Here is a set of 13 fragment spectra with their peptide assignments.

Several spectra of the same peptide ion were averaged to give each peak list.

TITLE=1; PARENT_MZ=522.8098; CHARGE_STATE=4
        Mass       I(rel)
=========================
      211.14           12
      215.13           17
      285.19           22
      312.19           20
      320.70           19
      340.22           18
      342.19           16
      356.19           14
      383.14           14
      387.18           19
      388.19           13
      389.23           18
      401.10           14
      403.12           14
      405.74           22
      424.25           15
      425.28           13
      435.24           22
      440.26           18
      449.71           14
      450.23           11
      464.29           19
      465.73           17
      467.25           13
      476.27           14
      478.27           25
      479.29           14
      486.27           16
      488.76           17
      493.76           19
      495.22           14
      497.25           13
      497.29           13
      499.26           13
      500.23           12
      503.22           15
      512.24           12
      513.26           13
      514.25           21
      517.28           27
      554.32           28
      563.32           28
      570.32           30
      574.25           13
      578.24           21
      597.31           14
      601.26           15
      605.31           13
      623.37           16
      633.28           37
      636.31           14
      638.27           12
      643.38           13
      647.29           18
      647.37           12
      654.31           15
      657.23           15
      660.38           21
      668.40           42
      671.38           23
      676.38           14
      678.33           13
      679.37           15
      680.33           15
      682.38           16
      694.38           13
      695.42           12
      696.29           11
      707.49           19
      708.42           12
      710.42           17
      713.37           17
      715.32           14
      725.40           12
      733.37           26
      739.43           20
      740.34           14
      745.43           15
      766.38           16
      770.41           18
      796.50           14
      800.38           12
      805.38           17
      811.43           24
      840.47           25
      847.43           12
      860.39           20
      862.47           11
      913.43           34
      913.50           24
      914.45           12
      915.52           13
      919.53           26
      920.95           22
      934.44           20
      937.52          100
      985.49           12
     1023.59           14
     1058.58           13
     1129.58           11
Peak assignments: 389.23 is y3 +ELK; 840.47 is y8; 937.52 is y9 +P; 425.28 is b4; 668.40 is b7 +TAA; 739.43 is b8 +A; 405.74 is b9^2+ +A; 1023.59 is b12 +AAA; 725.40 is y7-H2O; 919.53 is y9-H2O
Assignment: KKPATAAAAAAAKPPPASVELK
Chance of being right: 0.90

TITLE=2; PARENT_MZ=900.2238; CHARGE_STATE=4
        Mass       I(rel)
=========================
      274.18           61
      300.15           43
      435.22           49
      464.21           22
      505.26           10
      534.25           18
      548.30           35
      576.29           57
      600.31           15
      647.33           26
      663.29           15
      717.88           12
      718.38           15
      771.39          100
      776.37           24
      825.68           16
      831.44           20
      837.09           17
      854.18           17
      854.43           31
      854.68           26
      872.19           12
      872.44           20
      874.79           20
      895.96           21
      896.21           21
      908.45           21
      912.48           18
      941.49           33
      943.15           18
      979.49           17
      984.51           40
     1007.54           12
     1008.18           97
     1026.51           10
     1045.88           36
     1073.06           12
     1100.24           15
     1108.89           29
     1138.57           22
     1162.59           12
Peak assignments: 274.18 is y2 +VR; 771.39 is y7; 908.45 is y8 +H; 979.49 is y9 +A; 717.88 is y14^2+; 831.44 is y16^2+ +NL; 600.31 is y17^3+ +H; 837.09 is y23^3+; 874.79 is y24^3+ +L; 912.48 is y25^3+ +L; 941.49 is y26^3+ +S; 984.51 is y27^3+ +E; 1008.18 is y28^3+ +A; 1045.88 is y29^3+ +I; 1100.24 is y30^3+ +Y; 1138.57 is y31^3+ +D; 854.18 is y31^4+; 300.15 is b3 +LAD; 576.29 is b5 +YI; 647.33 is b6 +A; 776.37 is b7 +E; 943.15 is b26^3+; 1108.89 is b31^3+; 548.30 is a5; 895.96 is prec-NH3^4+; 718.38 is y14^2+ isotope; 854.43 is y31^4+ isotope; 854.68 is y31^4+ 2nd isotope; 896.21 is prec-NH3^4+ isotope
Assignment: LADYIAESLLDHLMTIHNLLASALAHPTSPDVR
Chance of being right: 0.99

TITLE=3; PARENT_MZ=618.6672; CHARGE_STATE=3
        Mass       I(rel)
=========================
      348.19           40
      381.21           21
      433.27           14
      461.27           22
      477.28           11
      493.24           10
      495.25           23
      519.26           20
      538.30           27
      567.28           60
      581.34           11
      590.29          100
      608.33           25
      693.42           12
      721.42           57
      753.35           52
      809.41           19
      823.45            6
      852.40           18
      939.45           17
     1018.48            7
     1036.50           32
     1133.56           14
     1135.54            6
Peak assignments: 493.24 is y4; 590.29 is y5 +P; 753.35 is y6 +Y; 939.45 is y8 +SV; 1036.50 is y9 +P; 1133.56 is y10 +P; 567.28 is y10^2+; 608.33 is b5; 721.42 is b6 +L; 1018.48 is y9-H2O; 693.42 is a6; 348.19 is int YLA; 381.21 is int PPSV; 461.27 is int YLAL; 495.25 is int FYLA
Assignment: LFYLALPPSVYPSVC(+57.02)K
Chance of being right: 0.99

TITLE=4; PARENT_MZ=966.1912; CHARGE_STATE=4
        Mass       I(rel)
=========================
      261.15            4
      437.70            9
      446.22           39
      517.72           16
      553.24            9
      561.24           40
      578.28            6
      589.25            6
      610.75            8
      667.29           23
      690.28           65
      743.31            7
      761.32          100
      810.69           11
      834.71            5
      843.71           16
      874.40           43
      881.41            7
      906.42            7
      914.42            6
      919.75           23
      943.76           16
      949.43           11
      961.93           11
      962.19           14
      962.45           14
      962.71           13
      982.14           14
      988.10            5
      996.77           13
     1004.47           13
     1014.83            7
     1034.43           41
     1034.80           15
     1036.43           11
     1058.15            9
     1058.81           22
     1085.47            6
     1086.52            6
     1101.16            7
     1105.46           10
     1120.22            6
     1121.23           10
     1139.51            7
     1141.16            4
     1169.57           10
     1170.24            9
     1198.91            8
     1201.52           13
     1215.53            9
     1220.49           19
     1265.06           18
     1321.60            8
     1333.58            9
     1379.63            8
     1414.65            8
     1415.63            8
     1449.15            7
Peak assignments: 446.22 is y4; 561.24 is y5 +D; 690.28 is y6 +Q(+0.98); 761.32 is y7 +A; 874.40 is y8 +L; 437.70 is y8^2+; 1034.43 is y9 +C(+57.02); 517.72 is y9^2+; 1105.46 is y10 +A; 553.24 is y10^2+; 1220.49 is y11 +D; 610.75 is y11^2+; 1333.58 is y12 +L; 667.29 is y12^2+; 261.15 is b2 +LF; 578.28 is b5 +TSE; 1201.52 is b11; 1215.53 is b22^2+; 810.69 is b22^3+; 1265.06 is b23^2+ +V; 843.71 is b23^3+; 1321.60 is b24^2+ +L; 881.41 is b24^3+; 919.75 is b25^3+ +D; 1414.65 is b26^2+ +A; 996.77 is b27^3+ +C(+57.02); 1058.15 is b29^3+ +LA; 1101.16 is b30^3+ +Q(+0.98); 1139.51 is b31^3+ +D; 743.31 is y7-H2O; 1415.63 is y13-NH3; 961.93 is prec-NH3^4+; 962.19 is prec-NH3^4+ isotope; 962.45 is prec-NH3^4+ 2nd isotope; 962.71 is prec-NH3^4+ 3rd isotope
Assignment: LFTSESVNEGHPDKLC(+57.02)DQVSDAVLDAC(+57.02)LAQ(+0.98)DPDSK
Chance of being right: 0.90

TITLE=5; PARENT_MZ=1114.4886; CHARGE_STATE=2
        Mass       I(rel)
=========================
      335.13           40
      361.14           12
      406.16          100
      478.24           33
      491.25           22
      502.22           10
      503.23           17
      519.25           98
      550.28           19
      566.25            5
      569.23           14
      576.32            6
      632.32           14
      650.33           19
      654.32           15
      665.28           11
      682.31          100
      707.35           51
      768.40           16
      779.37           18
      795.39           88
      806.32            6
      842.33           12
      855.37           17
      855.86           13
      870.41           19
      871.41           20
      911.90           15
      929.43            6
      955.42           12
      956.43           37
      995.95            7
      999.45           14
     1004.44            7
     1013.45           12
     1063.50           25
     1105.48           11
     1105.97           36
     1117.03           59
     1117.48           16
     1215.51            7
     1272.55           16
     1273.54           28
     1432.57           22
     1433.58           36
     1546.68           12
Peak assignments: 478.24 is y4; 650.33 is y6 +TA; 707.35 is y7 +G; 870.41 is y8 +Y; 999.45 is y9 +E; 1215.51 is y11 +TD; 1272.55 is y12 +G; 1432.57 is y13 +C(+57.02); 1004.44 is y18^2+; 956.43 is b8; 1013.45 is b9 +G; 632.32 is y6-H2O; 995.95 is y18-NH3^2+; 502.22 is b5-H2O; 665.28 is b6-H2O; 779.37 is b7-NH3; 1105.48 is prec-H2O^2+; 1105.97 is prec-NH3^2+; 871.41 is y8 isotope; 1433.58 is y13 isotope
Assignment: GYN(+0.98)AIYIC(+57.02)GTDEYGTATETK
Chance of being right: 0.90

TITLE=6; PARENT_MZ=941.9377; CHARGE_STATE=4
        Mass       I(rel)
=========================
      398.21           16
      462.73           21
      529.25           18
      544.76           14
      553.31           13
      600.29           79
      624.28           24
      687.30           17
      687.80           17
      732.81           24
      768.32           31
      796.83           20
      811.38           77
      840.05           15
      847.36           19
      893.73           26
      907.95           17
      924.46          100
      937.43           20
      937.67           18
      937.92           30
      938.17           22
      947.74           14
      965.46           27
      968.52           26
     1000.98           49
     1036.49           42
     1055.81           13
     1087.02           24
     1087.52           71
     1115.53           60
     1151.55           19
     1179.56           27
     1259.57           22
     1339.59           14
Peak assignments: 553.31 is y4; 968.52 is y8; 907.95 is y16^2+; 965.46 is y17^2+ +D; 1000.98 is y18^2+ +A; 1036.49 is y19^2+ +A; 1087.02 is y20^2+ +T; 1115.53 is y21^2+ +G; 1179.56 is y23^2+ +GA; 1259.57 is y24^2+ +C(+57.02); 840.05 is y24^3+; 1339.59 is y25^2+ +C(+57.02); 947.74 is y26^3+ +Y; 1055.81 is y29^3+ +PNI; 398.21 is b3 +IHF; 529.25 is b4 +M; 600.29 is b5 +A; 811.38 is b7 +PN; 924.46 is b8 +I; 462.73 is b8^2+; 1087.52 is b9 +Y; 624.28 is b10^2+ +C(+57.02); 732.81 is b12^2+ +C(+57.02)G; 768.32 is b13^2+ +A; 796.83 is b14^2+ +G; 847.36 is b15^2+ +T; 937.43 is prec-H2O^4+; 937.67 is prec-NH3^4+; 937.92 is prec-NH3^4+ isotope; 938.17 is prec-NH3^4+ 2nd isotope
Assignment: IHFMAPNIYC(+57.02)C(+57.02)GAGTAADTEAVTDMVSSQLQLHR
Chance of being right: 0.99

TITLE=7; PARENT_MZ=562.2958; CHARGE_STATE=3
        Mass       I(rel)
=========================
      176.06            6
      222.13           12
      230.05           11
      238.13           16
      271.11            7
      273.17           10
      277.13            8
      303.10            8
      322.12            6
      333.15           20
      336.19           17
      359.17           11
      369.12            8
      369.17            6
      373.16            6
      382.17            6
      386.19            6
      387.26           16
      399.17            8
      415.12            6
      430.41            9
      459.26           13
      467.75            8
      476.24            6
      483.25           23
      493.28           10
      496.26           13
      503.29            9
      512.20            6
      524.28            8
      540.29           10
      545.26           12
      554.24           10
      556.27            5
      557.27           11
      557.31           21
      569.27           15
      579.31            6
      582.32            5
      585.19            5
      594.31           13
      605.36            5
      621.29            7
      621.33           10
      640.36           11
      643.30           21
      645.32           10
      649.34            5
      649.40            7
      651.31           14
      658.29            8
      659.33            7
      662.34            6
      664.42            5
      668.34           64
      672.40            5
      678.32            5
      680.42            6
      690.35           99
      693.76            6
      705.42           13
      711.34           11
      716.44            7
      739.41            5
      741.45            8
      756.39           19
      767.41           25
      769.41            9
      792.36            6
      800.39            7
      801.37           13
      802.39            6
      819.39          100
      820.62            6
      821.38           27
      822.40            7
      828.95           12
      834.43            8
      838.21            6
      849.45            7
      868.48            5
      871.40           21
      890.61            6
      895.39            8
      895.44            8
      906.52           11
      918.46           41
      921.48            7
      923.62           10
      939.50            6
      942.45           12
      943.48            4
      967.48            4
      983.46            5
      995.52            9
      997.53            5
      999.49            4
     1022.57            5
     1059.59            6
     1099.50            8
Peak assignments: 387.26 is y3 +VVK(+42.01); 690.35 is y6 +GMD; 819.39 is y7 +E; 918.46 is y8 +V; 336.19 is b3 +HVV; 483.25 is b4 +F; 540.29 is b5 +G; 668.34 is b6 +Q; 767.41 is b7 +V; 995.52 is b9 +VE; 801.37 is y7-H2O; 802.39 is y7-NH3; 999.49 is y9-H2O; 651.31 is b6-NH3; 849.45 is b8-NH3; 556.27 is prec-H2O^3+; 333.15 is int FGQ
Assignment: HVVFGQVVEGMDVVK(+42.01)
Chance of being right: 0.99

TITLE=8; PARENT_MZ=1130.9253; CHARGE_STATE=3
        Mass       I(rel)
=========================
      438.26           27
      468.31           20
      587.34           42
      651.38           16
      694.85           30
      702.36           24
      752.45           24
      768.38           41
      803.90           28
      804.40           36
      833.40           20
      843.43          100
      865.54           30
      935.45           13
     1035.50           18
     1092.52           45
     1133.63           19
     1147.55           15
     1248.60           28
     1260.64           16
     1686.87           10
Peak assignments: 587.34 is y5; 702.36 is y6 +D; 833.40 is y7 +M; 1035.50 is y9 +TT; 1092.52 is y10 +G; 1248.60 is y12 +GV; 843.43 is y17^2+; 1147.55 is b10; 1260.64 is b11 +L; 438.26 is int PGGLI
Assignment: IVSLYAEQNELQFAVPGGLIGVGTTMDPTLTR
Chance of being right: 0.90

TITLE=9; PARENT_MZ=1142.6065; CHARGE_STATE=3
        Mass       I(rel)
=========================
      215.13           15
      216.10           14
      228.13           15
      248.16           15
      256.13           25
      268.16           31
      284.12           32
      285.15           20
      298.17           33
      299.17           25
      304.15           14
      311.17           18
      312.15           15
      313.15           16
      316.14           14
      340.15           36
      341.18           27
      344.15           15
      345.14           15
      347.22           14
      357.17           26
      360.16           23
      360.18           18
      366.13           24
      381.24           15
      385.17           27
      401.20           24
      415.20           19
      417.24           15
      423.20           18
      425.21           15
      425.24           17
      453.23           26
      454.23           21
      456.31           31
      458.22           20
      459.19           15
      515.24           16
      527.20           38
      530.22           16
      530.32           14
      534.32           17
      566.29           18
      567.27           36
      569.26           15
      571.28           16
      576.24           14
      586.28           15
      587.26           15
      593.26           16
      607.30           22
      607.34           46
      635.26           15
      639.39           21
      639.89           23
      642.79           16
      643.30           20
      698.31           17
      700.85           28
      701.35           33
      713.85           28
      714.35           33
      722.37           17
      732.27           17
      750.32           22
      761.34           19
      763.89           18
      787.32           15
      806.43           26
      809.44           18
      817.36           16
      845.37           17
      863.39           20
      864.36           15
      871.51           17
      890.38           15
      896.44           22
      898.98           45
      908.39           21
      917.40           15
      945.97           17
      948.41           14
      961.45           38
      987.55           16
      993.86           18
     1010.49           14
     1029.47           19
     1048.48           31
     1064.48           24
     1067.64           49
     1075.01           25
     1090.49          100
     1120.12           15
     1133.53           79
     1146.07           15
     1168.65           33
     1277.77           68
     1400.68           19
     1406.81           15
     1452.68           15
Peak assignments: 304.15 is y2 +ER; 417.24 is y3 +L; 530.32 is y4 +L; 871.51 is y7 +EIV; 1067.64 is y9 +PV; 534.32 is y9^2+; 1277.77 is y11 +PL; 639.39 is y11^2+; 1406.81 is y12 +E; 987.55 is y17^2+; 1120.12 is y20^2+ +PPA; 1168.65 is y21^2+ +P; 761.34 is b7; 961.45 is b9 +TV; 1090.49 is b10 +E; 642.79 is b12^2+ +PP; 1452.68 is b14 +PA; 896.44 is b17^2+ +PLE; 945.97 is b18^2+ +V; 1010.49 is b19^2+ +E; 1075.01 is b20^2+ +E; 809.44 is y14-NH3^2+; 845.37 is b8-NH3; 607.34 is int PAPLEV; 639.89 is y11^2+ isotope; 643.30 is b12^2+ isotope
Assignment: KNNSSTETVEPPPAPLEVEEPLPVEIVLLER
Chance of being right: 0.99

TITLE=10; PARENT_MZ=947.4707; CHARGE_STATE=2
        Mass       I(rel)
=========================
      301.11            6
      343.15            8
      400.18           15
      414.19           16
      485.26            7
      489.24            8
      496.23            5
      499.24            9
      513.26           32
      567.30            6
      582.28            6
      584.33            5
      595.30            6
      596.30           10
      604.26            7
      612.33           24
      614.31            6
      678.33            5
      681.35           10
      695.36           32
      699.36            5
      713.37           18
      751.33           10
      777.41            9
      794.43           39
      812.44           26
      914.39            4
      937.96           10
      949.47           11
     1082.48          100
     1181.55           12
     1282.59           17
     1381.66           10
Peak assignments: 489.24 is y4; 604.26 is y5 +N(+0.98); 751.33 is y6 +F; 914.39 is y7 +Y; 1082.48 is y9 +PA; 1181.55 is y10 +V; 1282.59 is y11 +T; 1381.66 is y12 +V; 343.15 is b3 +IND; 414.19 is b4 +A; 513.26 is b5 +V; 612.33 is b6 +V; 713.37 is b7 +T; 812.44 is b8 +V; 496.23 is b5-NH3; 595.30 is b6-NH3; 695.36 is b7-H2O; 794.43 is b8-H2O; 485.26 is a5; 584.33 is a6; 301.11 is int NDA; 400.18 is int NDAV
Assignment: INDAVVTVPAYFN(+0.98)DAQR
Chance of being right: 0.95

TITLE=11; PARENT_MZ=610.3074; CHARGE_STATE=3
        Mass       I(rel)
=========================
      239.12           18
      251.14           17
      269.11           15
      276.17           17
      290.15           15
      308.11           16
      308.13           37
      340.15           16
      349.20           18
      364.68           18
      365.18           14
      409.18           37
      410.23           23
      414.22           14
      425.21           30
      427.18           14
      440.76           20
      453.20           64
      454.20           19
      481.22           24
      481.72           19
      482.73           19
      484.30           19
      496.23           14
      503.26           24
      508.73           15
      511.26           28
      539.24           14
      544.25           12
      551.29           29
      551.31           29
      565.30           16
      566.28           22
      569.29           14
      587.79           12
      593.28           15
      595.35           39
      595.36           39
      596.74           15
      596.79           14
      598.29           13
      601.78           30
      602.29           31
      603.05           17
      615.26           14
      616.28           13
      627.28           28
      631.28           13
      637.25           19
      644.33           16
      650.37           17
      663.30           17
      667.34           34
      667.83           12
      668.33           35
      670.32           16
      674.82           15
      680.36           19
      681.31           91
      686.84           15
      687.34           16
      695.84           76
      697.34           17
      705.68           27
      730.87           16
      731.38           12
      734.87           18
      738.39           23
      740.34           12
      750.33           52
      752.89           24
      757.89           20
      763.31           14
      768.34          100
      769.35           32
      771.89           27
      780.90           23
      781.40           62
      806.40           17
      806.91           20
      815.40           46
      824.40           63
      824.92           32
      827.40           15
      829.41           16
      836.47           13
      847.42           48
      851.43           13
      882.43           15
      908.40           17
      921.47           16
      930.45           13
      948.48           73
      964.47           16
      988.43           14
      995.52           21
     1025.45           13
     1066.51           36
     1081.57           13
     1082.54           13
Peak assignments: 269.11 is y2 +SY; 496.23 is y5 +GIG; 847.42 is y8 +THL; 948.48 is y9 +T; 738.39 is y14^2+; 239.12 is b2 +HT; 453.20 is b4 +DV; 566.28 is b5 +L; 681.31 is b6 +D; 768.34 is b7 +S; 667.34 is b12^2+; 695.84 is b13^2+ +G; 780.90 is b15^2+ +IG; 824.40 is b16^2+ +S; 308.13 is y3-H2O; 364.68 is y7-H2O^2+; 829.41 is y8-H2O; 930.45 is y9-H2O; 663.30 is b6-H2O; 750.33 is b7-H2O; 964.47 is b9-H2O; 482.73 is b9-H2O^2+; 601.78 is b11-H2O^2+; 686.84 is b13-H2O^2+; 771.89 is b15-H2O^2+; 815.40 is b16-H2O^2+; 425.21 is a4; 740.34 is a7; 340.15 is int TTH; 454.20 is b4 isotope; 602.29 is b11-H2O^2+ isotope; 687.34 is b13-H2O^2+ isotope; 769.35 is b7 isotope
Assignment: HTDVLDSITTHLGIGSY
Chance of being right: 0.99

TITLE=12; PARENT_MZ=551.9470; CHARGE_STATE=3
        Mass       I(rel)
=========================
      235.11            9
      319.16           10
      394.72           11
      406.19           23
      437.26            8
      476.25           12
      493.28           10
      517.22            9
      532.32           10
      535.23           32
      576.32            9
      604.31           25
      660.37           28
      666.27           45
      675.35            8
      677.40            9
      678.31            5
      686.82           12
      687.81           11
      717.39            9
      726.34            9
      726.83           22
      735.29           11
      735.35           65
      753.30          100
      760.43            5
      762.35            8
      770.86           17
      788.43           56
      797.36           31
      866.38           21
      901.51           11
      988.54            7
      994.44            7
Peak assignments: 319.16 is y3 +N(+0.98)GK; 406.19 is y4 +S; 535.23 is y5 +E; 666.27 is y6 +M; 753.30 is y7 +S; 866.38 is y8 +L; 994.44 is y9 +Q; 686.82 is y12^2+ +HIQ; 735.35 is y13^2+ +P; 770.86 is y14^2+ +A; 532.32 is b5; 660.37 is b6 +Q; 788.43 is b7 +Q; 394.72 is b7^2+; 901.51 is b8 +L; 988.54 is b9 +S; 517.22 is y5-H2O; 735.29 is y7-H2O; 678.31 is y12-NH3^2+; 726.34 is y13-H2O^2+; 726.83 is y13-NH3^2+; 762.35 is y14-NH3^2+; 760.43 is a7; 235.11 is int PH; 476.25 is int PHIQ; 604.31 is int PHIQQ; 717.39 is int PHIQQL
Assignment: LAPHIQQLSMESN(+0.98)GK
Chance of being right: 0.99

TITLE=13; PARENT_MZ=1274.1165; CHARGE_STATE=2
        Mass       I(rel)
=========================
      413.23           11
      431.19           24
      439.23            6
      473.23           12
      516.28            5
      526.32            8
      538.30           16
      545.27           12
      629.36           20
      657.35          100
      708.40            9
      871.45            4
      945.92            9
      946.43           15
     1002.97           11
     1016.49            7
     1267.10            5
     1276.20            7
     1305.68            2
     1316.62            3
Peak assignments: 439.23 is y3 +TYR; 538.30 is y4 +V; 708.40 is y6 +GL; 871.45 is y7 +Y; 1316.62 is y11; 945.92 is y17^2+; 473.23 is b4; 657.35 is b6 +AI; 1016.49 is b9 +PDF; 629.36 is a6; 431.19 is int DMIA; 946.43 is y17^2+ isotope
Assignment: LDMIAIPDFSAGAMENYGLVTYR
Chance of being right: 0.90

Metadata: Organism: Zea mays. Note that fragmentation was by CID.